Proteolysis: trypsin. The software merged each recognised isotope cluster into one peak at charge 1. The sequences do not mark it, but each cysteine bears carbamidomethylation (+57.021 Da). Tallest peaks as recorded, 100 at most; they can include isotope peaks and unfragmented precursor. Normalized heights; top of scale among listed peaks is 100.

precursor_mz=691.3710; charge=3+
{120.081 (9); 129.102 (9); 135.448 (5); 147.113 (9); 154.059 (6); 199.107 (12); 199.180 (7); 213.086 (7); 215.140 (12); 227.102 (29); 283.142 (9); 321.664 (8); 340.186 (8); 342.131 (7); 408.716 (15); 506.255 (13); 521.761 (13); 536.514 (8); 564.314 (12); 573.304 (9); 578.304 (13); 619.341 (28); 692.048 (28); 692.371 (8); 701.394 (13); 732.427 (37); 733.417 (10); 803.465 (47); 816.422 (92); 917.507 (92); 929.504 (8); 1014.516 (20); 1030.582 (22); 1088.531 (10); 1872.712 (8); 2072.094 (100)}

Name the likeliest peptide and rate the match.
SERSIKDPELNALLNSSAK, 0.99

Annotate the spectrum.
2072.094 is parent; 917.507 is y_9; 816.422 is b_7; 803.465 is y_8; 732.427 is y_7; 227.102 is int PE; 619.341 is y_6; 1030.582 is y_10; 408.716 is b_7^2+; 506.255 is y_5; 521.761 is b_9^2+; 701.394 is b_6; 578.304 is b_10^2+; 199.107 is int PE-CO; 129.102 is y_1-H2O; 573.304 is b_5; 147.113 is y_1; 340.186 is int PEL; 342.131 is int DPE; 213.086 is int DP